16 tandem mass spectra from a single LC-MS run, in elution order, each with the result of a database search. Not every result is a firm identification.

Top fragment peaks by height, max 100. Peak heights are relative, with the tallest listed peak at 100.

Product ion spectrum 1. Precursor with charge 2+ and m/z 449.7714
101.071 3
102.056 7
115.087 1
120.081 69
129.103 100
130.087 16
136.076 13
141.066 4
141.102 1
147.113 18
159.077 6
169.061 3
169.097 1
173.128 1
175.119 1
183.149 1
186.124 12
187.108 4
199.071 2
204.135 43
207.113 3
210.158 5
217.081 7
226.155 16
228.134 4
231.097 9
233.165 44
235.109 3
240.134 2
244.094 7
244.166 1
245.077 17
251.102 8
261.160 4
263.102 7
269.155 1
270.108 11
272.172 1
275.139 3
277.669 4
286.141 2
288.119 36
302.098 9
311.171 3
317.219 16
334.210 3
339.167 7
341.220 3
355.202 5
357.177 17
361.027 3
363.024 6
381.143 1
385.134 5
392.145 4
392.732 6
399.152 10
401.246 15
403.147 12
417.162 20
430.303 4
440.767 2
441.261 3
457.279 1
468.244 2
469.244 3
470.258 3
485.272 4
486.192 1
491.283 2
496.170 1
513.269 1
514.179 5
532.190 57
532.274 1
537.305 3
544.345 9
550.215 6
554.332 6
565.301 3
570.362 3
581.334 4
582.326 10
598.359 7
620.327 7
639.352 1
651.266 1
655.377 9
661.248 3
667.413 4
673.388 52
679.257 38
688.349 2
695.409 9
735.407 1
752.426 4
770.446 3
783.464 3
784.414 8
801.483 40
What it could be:
  PKENLLGK (99%)
Modifications: none; Molecular formula: C40H71N11O12; Matched intensity: 46%; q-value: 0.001
Peak assignments:
y1	147.113
y2	204.135
y3	317.219
y4	430.303
y5	544.345
y6	673.388
y7	801.483
y7²⁺	401.246
b2	226.155
b3	355.202
b4	469.244
b5	582.326
b6	695.409
b7	752.426
y1-H2O	129.103
y1-NH3	130.087
y2-H2O	186.124
y2-NH3	187.108
y6-H2O	655.377
y7-NH3²⁺	392.732
b5-NH3	565.301
b7-NH3	735.407
a5	554.332
a6	667.413
precursor-H2O²⁺	440.767
precursor-NH3²⁺	441.261
internal ENL-H2O	339.167
internal NLL	341.220
internal ENL	357.177
internal ENLL	470.258
internal KENL	485.272
imm E	102.056

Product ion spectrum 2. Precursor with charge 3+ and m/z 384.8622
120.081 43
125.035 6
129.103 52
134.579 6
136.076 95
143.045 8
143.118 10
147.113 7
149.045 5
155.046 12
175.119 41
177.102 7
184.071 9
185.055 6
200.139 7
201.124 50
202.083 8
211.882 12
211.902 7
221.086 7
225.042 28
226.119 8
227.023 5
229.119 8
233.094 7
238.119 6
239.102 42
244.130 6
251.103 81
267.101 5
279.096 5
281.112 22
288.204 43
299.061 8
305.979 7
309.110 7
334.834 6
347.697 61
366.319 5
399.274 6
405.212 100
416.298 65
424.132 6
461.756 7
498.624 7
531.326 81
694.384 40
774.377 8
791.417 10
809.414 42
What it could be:
  NDLDYDKLR selected as M+1 (99%)
Modifications: none; Molecular formula: C49H78N14O18; Matched intensity: 66%; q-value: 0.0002; Protein match: P-type Ca(2+) transporter (CD630_25030, Q182I9); Location: 406-414
Peak assignments:
y1	175.119
y2	288.204
y3	416.298
y4	531.326
y5	694.384
y5²⁺	347.697
y6	809.414
y6²⁺	405.212
y7²⁺	461.756
y3-NH3	399.274
y3-NH3²⁺	200.139
a2	202.083
internal DL-CO	201.124
internal DL	229.119
internal DK	244.130
internal DY-CO	251.103
internal DY	279.096
imm Y	136.076

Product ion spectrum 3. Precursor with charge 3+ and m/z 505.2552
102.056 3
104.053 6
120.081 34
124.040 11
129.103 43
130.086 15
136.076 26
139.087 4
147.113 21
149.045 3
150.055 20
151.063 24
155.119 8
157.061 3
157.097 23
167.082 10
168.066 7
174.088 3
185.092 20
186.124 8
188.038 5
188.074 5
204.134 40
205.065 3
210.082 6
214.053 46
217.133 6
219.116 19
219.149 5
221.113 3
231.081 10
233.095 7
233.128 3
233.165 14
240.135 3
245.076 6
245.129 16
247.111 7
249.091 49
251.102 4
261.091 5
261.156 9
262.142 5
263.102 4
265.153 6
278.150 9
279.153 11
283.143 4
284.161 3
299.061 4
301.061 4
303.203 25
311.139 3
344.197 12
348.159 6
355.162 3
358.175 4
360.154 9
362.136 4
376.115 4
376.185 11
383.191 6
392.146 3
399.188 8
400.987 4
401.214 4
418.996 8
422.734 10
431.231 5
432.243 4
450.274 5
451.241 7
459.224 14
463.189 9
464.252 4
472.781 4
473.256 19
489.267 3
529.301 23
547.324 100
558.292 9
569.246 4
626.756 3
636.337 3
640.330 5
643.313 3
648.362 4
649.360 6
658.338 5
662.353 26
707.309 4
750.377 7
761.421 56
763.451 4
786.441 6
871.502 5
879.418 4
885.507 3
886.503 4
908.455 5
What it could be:
  NSDYFVKEPGLDK selected as M+2 (90%)
Modifications: none; Molecular formula: C68H102N16O23; Matched intensity: 19%; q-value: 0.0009; Protein match: ABC-type transport system, oligopeptide-family extracellular solute-binding protein (oppA, Q18A51); Location: 210-222
Peak assignments:
y1	147.113
y2	262.142
y4	432.243
y5	529.301
y5²⁺	265.153
y6	658.338
y7	786.441
y8	885.507
y1-H2O	129.103
y1-NH3	130.086
y6-H2O	640.330
a2	174.088
imm E	102.056
imm F	120.081
imm Y	136.076
y8 isotope	886.503

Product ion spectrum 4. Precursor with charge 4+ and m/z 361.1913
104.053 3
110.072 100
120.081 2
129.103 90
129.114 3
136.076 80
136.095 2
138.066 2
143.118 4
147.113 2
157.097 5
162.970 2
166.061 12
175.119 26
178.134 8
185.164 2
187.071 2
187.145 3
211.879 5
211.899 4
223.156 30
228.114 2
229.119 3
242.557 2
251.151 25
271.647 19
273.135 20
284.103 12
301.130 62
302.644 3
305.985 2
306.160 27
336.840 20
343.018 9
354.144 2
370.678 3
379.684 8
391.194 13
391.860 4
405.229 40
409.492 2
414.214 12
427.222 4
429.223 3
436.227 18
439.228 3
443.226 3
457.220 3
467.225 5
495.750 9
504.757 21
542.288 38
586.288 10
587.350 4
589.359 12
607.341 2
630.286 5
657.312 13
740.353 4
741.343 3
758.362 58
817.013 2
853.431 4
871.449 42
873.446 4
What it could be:
  LGVYHITDHVMR selected as M+1 (99%)
Modifications: none; Molecular formula: C64H101N19O17S; Matched intensity: 87%; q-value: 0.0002; Protein match: Electron transfer protein (prdC, Q17ZZ2); Location: 407-418
Peak assignments:
y1	175.119
y2	306.160
y3	405.229
y4	542.288
y4²⁺	271.647
y5	657.312
y6	758.362
y6²⁺	379.684
y7	871.449
y7²⁺	436.227
y8²⁺	504.757
y8³⁺	336.840
y9²⁺	586.288
y9³⁺	391.194
y11³⁺	443.226
y6-H2O	740.353
y6-NH3	741.343
y6-H2O²⁺	370.678
y7-H2O	853.431
y7-H2O²⁺	427.222
y8-H2O²⁺	495.750
a2	143.118
internal GV-CO	129.103
internal GV	157.097
internal HI-CO	223.156
internal HI	251.151
internal YH-CO	273.135
internal YH	301.130
internal TDH	354.144
internal YHI	414.214
internal GVYH	457.220
internal HITD	467.225
imm M	104.053
imm H	110.072
imm R	129.114
imm Y	136.076

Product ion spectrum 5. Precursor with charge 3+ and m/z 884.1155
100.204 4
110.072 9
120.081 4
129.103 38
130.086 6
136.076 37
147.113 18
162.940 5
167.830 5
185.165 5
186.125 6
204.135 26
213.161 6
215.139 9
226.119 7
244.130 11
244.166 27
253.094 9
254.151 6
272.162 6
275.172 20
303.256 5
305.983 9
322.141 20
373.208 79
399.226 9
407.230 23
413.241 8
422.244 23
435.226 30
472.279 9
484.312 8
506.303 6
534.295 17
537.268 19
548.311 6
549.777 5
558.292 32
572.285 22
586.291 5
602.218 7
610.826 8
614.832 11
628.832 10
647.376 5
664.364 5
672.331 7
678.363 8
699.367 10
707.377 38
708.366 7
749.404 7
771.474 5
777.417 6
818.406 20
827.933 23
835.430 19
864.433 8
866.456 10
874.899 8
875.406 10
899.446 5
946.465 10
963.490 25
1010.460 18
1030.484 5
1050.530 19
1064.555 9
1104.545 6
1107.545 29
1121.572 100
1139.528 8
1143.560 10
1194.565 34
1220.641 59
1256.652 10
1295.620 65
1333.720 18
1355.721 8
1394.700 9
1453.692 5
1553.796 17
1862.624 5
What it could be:
  N(+0.98)KTNVNKDDILVTSGSQQGLDFAGK (85%)
  NKTN(+0.98)VNKDDILVTSGSQQGLDFAGK (10%)
These differ only in where the modification sits.
Modifications: deamidation on N1; Molecular formula: C112H184N32O42; Matched intensity: 43%; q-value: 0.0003; Protein match: Aminotransferase (CD630_36640, Q181R8); Location: 86-110
Peak assignments, assuming the first:
y1	147.113
y2	204.135
y3	275.172
y4	422.244
y5	537.268
y7	707.377
y8	835.430
y9	963.490
y10	1050.530
y11	1107.545
y12	1194.565
y13	1295.620
y14	1394.700
b2	244.130
b5	558.292
b6	672.331
b9	1030.484
b10	1143.560
b10²⁺	572.285
b11	1256.652
b11²⁺	628.832
b12	1355.721
b12²⁺	678.363
y1-H2O	129.103
y1-NH3	130.086
y2-H2O	186.125
y8-NH3	818.406
y9-NH3	946.465
b2-H2O	226.119
b17-H2O²⁺	899.446
imm F	120.081

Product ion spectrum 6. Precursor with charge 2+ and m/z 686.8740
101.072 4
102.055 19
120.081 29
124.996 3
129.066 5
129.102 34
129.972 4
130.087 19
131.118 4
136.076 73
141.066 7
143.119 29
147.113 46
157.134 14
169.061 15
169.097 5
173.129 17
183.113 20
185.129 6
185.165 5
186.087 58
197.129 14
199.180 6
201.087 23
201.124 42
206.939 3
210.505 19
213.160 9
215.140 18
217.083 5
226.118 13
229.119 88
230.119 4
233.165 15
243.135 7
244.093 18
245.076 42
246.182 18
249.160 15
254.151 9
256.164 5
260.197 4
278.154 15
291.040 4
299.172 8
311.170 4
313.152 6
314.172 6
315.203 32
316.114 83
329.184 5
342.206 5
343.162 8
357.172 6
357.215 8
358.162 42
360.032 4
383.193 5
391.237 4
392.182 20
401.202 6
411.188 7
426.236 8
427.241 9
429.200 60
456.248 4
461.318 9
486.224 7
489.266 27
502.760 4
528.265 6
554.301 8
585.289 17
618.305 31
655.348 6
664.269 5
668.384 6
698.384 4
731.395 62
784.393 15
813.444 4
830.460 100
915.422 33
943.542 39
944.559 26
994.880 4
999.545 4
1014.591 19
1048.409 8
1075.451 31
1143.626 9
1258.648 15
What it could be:
  IDEAIVLENEVK selected as M+1 (99%)
Modifications: none; Molecular formula: C60H102N14O22; Matched intensity: 49%; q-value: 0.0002
Peak assignments:
y1	147.113
y2	246.182
y4	489.266
y5	618.305
y6	731.395
y7	830.460
y8	943.542
y9	1014.591
y10	1143.626
y11	1258.648
b2	229.119
b3	358.162
b4	429.200
y1-H2O	129.102
y1-NH3	130.087
y3-H2O	357.215
y7-NH3	813.444
b4-H2O	411.188
a2	201.124
a4	401.202
internal EAI	314.172
internal DEA	316.114
internal VLE	342.206
internal NEV	343.162
internal VLEN	456.248
imm E	102.055

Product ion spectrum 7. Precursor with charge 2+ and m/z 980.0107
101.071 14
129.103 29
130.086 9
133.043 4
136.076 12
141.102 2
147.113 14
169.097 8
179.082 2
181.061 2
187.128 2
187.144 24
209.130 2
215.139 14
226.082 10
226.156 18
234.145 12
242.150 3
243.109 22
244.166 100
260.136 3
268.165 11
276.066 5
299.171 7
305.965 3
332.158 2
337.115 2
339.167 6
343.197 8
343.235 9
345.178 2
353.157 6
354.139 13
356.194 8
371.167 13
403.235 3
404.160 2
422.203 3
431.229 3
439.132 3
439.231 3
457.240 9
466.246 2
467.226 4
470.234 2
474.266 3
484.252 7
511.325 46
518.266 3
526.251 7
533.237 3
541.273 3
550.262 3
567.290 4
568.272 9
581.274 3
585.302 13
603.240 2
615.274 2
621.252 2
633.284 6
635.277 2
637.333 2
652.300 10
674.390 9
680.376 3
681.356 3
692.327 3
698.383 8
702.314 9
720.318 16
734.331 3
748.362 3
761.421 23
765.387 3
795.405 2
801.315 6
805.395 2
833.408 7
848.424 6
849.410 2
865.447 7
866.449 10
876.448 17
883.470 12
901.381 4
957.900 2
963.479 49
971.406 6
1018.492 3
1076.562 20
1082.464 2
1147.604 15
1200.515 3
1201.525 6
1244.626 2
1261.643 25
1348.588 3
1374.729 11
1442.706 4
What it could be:
  TIQNQLNAISN(+0.98)SYPAVPK (99%)
Modifications: deamidation on N11; Molecular formula: C86H139N23O29; Matched intensity: 72%; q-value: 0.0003; Protein match: Spore cortex-lytic enzyme pre-pro-form (sleC, Q188Z5); Location: 351-368
Peak assignments:
y1	147.113
y2	244.166
y3	343.235
y5	511.325
y6	674.390
y7	761.421
y8	876.448
y9	963.479
y10	1076.562
y11	1147.604
y12	1261.643
y13	1374.729
b2	215.139
b3	343.197
b4	457.240
b5	585.302
b6	698.383
b8	883.470
y1-H2O	129.103
y1-NH3	130.086
y2-H2O	226.156
y12-NH3	1244.626
b4-H2O	439.231
b5-H2O	567.290
b5-NH3	568.272
b6-H2O	680.376
b6-NH3	681.356
b7-NH3	795.405
b8-H2O	865.447
a2	187.144
internal PA-CO	141.102
internal PA	169.097
internal IQ	242.150
internal QN	243.109
internal PAV	268.165
internal LNA	299.171
internal YPA	332.158
internal IQN	356.194
internal QNQ	371.167
internal YPAV	431.229
internal NQLN	470.234
internal IQNQ	484.252
imm Q	101.071
imm Y	136.076

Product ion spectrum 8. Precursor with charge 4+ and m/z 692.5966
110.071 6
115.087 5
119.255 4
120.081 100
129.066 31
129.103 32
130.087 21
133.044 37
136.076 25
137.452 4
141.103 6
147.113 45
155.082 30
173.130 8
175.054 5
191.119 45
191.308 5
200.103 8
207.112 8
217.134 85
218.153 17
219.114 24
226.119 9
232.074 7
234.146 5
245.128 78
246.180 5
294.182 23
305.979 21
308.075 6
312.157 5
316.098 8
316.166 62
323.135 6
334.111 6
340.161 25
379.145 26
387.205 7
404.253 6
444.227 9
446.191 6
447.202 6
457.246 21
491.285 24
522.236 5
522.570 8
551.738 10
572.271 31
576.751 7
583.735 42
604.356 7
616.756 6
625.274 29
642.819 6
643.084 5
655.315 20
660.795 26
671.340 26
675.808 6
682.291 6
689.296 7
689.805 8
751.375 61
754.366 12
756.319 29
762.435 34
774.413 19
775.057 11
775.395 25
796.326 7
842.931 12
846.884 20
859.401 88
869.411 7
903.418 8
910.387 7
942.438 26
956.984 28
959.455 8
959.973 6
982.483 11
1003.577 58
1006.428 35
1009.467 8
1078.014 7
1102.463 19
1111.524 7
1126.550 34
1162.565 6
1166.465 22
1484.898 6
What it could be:
  AGAPFAPGANPMHGRDTN(+0.98)GALASLSSVAK selected as M+1 (90%)
Modifications: deamidation on N18; Molecular formula: C118H188N36O39S; Matched intensity: 39%; Protein match: Formate acetyltransferase (plfB, Q189V5); Location: 613-641
Peak assignments:
y1	147.113
y2	218.153
y4	404.253
y5	491.285
y6	604.356
y8	762.435
y11	1003.577
y16²⁺	774.413
y17²⁺	842.931
y19²⁺	956.984
y22²⁺	1078.014
y23²⁺	1126.550
y23³⁺	751.375
y24³⁺	775.057
b2	129.066
b3	200.103
b5	444.227
y1-H2O	129.103
y1-NH3	130.087
internal GAP	226.119
internal APF	316.166
internal PGAN	340.161
internal APFA	387.205
imm H	110.071
imm F	120.081
y24³⁺ isotope	775.395

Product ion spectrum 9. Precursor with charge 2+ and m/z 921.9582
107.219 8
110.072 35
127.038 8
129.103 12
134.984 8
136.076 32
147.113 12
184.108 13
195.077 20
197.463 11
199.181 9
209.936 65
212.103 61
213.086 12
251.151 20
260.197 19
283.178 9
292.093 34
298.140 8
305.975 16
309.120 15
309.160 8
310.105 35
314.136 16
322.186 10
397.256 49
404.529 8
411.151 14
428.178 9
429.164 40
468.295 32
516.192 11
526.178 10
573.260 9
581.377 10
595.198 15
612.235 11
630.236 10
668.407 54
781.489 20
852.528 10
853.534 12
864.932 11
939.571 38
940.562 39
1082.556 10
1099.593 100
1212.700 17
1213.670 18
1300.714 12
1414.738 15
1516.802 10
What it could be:
  NPDTDSIC(+57.02)SAISLAHLK selected as M+1 (99%)
Modifications: carbamidomethylation on C8; Molecular formula: C77H128N22O28S; Matched intensity: 66%; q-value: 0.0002; Protein match: inorganic diphosphatase (ppaC, Q18D73); Location: 10-26
Peak assignments:
y1	147.113
y2	260.197
y3	397.256
y4	468.295
y5	581.377
y6	668.407
y7	781.489
y8	852.528
y9	939.571
y10	1099.593
y13	1414.738
b2	212.103
b4	428.178
b6	630.236
y1-H2O	129.103
b2-NH3	195.077
b3-H2O	309.120
b3-NH3	310.105
b4-NH3	411.151
b5-NH3	526.178
a2	184.108
internal PD	213.086
internal HL	251.151
internal PDT	314.136
internal LAH	322.186
internal PDTD	429.164
internal PDTDS	516.192
imm H	110.072
y8 isotope	853.534

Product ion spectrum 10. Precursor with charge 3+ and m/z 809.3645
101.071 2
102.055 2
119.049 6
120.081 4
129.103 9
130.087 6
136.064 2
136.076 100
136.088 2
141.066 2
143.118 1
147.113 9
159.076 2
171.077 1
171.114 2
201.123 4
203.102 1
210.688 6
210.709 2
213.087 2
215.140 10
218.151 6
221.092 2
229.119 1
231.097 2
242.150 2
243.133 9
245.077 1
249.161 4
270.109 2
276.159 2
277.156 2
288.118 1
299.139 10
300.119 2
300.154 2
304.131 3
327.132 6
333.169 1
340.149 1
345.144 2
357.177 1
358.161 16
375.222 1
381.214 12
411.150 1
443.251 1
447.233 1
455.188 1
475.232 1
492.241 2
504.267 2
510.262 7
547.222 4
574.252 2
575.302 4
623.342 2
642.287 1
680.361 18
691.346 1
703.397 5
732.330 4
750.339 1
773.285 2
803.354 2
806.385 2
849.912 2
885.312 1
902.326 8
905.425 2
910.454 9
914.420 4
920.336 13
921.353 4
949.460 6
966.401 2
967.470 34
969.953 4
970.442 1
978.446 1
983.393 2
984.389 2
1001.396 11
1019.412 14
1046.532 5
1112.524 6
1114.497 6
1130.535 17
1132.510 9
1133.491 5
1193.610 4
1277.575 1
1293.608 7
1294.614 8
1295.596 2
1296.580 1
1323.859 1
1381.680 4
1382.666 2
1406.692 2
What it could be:
  ADGTQC(+57.02)GTEVLYYGTEGLEYAK selected as M+1 (99%)
Modifications: carbamidomethylation on C6; Molecular formula: C105H157N25O39S; Matched intensity: 73%; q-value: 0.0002; Protein match: N-acetylmuramoyl-L-alanine amidase (BN1095_330204, A0A031WIX5); Location: 88-109
Peak assignments:
y1	147.113
y2	218.151
y3	381.214
y4	510.262
y5	623.342
y6	680.361
y8	910.454
y9	967.470
y10	1130.535
y11	1293.608
y12	1406.692
b4	345.144
b9	920.336
b10	1019.412
b11	1132.510
y1-H2O	129.103
y1-NH3	130.087
y2-NH3	201.123
y4-H2O	492.241
y9-H2O	949.460
y9-H2O²⁺	475.232
y10-H2O	1112.524
b4-H2O	327.132
b5-H2O	455.188
b8-H2O	773.285
b9-H2O	902.326
b10-H2O	1001.396
b11-H2O	1114.497
a2	159.076
precursor-NH3³⁺	803.354
internal GL-CO	143.118
internal GL	171.114
internal TE-CO	203.102
internal TE-H2O	213.087
internal LE-CO	215.140
internal YG	221.092
internal EV	229.119
internal TE	231.097
internal LE	243.133
internal LY-CO	249.161
internal GTE-H2O	270.109
internal LY	277.156
internal GTE	288.118
internal EGL	300.154
internal TEVL	443.251
imm Q	101.071
imm E	102.055
imm Y	136.076
y11 isotope	1294.614

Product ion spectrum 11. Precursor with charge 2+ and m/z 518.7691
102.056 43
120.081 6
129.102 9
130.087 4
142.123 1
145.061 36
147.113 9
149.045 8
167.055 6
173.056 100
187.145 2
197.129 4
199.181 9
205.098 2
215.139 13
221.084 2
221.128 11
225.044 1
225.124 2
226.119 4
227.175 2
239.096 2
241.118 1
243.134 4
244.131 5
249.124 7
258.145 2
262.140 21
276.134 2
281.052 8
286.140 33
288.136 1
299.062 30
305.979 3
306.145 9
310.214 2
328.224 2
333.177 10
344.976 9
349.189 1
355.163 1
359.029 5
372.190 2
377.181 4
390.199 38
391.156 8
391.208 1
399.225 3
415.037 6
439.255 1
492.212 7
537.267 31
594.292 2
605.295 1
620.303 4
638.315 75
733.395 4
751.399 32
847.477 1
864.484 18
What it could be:
  (+43.01)-ELITFGADK (90%)
Modifications: carbamylation on the N-terminus; Molecular formula: C46H73N11O16; Matched intensity: 83%; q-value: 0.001; Protein match: Alpha-subunit of electron transfer flavoprotein (etfA1, Q188I8); Location: 61-69
Peak assignments:
y1	147.113
y2	262.140
y3	333.177
y4	390.199
y5	537.267
y6	638.315
y7	751.399
y8	864.484
b1	173.056
b2	286.140
b3	399.225
y1-H2O	129.102
y1-NH3	130.087
y2-H2O	244.131
y4-H2O	372.190
y6-H2O	620.303
y7-H2O	733.395
a1	145.061
a2	258.145
internal IT-CO	187.145
internal IT-H2O	197.129
internal LI-CO	199.181
internal FG	205.098
internal IT	215.139
internal TF-CO	221.128
internal LI	227.175
internal TF	249.124
internal FGA	276.134
internal TFG-H2O	288.136
internal TFG	306.145
internal LIT-H2O	310.214
internal LIT	328.224
internal TFGA	377.181
imm E	102.056
imm F	120.081

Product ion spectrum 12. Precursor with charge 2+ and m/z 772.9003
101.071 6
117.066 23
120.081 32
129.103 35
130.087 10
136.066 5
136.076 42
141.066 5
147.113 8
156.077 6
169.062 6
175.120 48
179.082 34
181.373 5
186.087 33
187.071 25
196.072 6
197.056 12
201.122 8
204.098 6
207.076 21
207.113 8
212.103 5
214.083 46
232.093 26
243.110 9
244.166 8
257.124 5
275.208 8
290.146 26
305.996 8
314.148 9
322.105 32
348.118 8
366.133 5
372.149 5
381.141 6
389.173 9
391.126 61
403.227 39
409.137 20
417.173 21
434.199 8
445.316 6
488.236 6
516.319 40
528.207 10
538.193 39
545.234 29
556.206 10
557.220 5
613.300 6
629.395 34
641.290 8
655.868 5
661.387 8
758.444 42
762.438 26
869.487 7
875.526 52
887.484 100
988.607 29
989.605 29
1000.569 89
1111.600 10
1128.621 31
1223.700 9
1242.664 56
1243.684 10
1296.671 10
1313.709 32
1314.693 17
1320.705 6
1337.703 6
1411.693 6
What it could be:
  (+57.02)-SSANQLEEIIIDR (70%)
  anything else (30%)
Peak assignments:
y1	175.120
y2	290.146
y3	403.227
y4	516.319
y5	629.395
y6	758.444
y7	887.484
y8	1000.569
y9	1128.621
y10	1242.664
y11	1313.709
b2	232.093
b4	417.173
b5	545.234
y7-H2O	869.487
y9-NH3	1111.600
y11-NH3	1296.671
b2-H2O	214.083
b5-NH3	528.207
b6-NH3	641.290
a1	117.066
a2	204.098
internal AN	186.087
internal NQ	243.110
internal ANQ	314.148
imm Q	101.071

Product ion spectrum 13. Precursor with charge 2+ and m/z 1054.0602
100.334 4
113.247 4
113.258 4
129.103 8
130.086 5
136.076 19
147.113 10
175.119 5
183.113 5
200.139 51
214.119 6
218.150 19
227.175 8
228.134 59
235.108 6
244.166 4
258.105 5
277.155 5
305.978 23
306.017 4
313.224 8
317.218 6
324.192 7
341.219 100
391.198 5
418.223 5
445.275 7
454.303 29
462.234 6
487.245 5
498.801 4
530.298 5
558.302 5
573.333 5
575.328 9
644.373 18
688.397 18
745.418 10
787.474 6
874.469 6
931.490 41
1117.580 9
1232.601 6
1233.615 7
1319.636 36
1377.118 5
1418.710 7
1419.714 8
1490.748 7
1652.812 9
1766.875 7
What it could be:
  NLIIYAVSDSVGETAQQVAK selected as M+1 (99%)
Modifications: none; Molecular formula: C92H152N24O32; Matched intensity: 81%; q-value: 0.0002; Protein match: Putative pyruvate, phosphate dikinase regulatory protein (CD630_24110, Q181Z6); Location: 5-24
Peak assignments:
y1	147.113
y2	218.150
y3	317.218
y4	445.275
y5	573.333
y6	644.373
y7	745.418
y8	874.469
y9	931.490
y11	1117.580
y12	1232.601
y13	1319.636
y14	1418.710
y16	1652.812
b2	228.134
b3	341.219
b4	454.303
b6	688.397
b7	787.474
y1-H2O	129.103
y1-NH3	130.086
b3-NH3	324.192
a2	200.139
a3	313.224
internal LI	227.175
internal YA	235.108
internal IY	277.155
imm Y	136.076
y12 isotope	1233.615
y14 isotope	1419.714

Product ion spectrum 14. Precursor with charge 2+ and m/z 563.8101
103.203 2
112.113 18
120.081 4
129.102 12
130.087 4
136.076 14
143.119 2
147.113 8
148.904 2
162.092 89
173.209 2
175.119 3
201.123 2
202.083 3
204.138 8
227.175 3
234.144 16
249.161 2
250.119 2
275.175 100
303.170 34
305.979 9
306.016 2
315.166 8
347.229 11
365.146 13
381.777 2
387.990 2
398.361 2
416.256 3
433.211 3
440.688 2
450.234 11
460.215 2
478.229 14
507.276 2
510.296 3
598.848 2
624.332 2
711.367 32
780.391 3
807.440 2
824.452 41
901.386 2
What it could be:
  (+26.02)-IYISNYLSK (80%)
  anything else (20%)
Peak assignments:
y1	147.113
y2	234.144
y3	347.229
y4	510.296
y5	624.332
y6	711.367
y7	824.452
b2	303.170
b3	416.256
b6	780.391
y1-H2O	129.102
y1-NH3	130.087
a1	112.113
a2	275.175
internal IS	201.123
internal SN	202.083
internal ISN	315.166
internal SNY	365.146
internal YISN	478.229
imm Y	136.076

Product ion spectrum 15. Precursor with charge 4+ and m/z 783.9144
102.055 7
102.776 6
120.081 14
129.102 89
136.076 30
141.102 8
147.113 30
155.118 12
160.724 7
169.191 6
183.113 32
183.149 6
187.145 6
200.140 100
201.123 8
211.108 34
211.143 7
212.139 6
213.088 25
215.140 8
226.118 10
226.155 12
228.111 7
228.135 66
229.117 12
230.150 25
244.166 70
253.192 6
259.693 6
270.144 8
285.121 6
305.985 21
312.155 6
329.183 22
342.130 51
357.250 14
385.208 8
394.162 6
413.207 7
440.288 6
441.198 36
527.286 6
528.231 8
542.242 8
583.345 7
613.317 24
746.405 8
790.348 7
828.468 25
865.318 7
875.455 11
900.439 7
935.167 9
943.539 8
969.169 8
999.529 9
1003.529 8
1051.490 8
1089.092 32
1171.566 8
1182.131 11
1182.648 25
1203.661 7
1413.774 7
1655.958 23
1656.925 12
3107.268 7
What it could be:
  NLTPDEVSVYETKPLLESIKEYPELPK selected as M+1 (99%)
Modifications: none; Molecular formula: C143H227N31O47; Matched intensity: 73%; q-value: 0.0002; Protein match: Glycine reductase complex component B subunits alpha and beta (Selenoprotein PB alpha/beta) (grdE, Q185M5); Location: 170-196
Peak assignments:
y1	147.113
y2	244.166
y3	357.250
y5	583.345
y6	746.405
y7	875.455
y10	1203.661
y14²⁺	828.468
y18²⁺	1089.092
y20²⁺	1182.131
y24³⁺	935.167
b2	228.135
b3	329.183
y1-H2O	129.102
y2-H2O	226.155
b2-NH3	211.108
b3-NH3	312.155
a2	200.140
internal SI-H2O	183.113
internal PL-CO	183.149
internal LT-CO	187.145
internal SI	201.123
internal PL	211.143
internal TK-H2O	212.139
internal PD	213.088
internal LT	215.140
internal EV	229.117
internal TK	230.150
internal PDE	342.130
internal YET	394.162
internal TKPL	440.288
internal PDEV	441.198
internal PDEVS	528.231
imm E	102.055
imm Y	136.076

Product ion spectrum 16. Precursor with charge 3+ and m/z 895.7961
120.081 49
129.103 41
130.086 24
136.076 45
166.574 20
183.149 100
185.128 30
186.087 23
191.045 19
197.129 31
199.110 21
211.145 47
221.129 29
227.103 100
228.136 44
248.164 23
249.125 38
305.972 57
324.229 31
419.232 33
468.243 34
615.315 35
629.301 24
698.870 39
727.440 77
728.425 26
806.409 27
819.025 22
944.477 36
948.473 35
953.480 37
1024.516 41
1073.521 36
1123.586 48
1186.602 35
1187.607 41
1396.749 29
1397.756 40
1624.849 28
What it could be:
  TFVAINC(+57.02)AAIPEPLLESELFGYTK selected as M+2 (90%)
Modifications: carbamidomethylation on C7; Molecular formula: C124H191N27O37S; Matched intensity: 45%; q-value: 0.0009; Protein match: Transcriptional regulator, sigma-54-dependent (CD630_20920, Q188F9); Location: 78-101
Peak assignments:
y2	248.164
y4	468.243
y5	615.315
y8	944.477
y9	1073.521
y10	1186.602
y12	1396.749
y12²⁺	698.870
b2	249.125
b4	419.232
b9	948.473
y1-H2O	129.103
y1-NH3	130.086
a2	221.129
internal PLL	324.229
imm F	120.081
imm Y	136.076
y10 isotope	1187.607
y12 isotope	1397.756

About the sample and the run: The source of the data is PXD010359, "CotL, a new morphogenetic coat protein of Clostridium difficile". Sample from Clostridioides difficile 630. Conditions of this sample: strain: 630; material: spores; extract: total spore proteins, urea 8 M. enzyme=trypsin. Fragmentation: HCD; instrument: Q Exactive HF.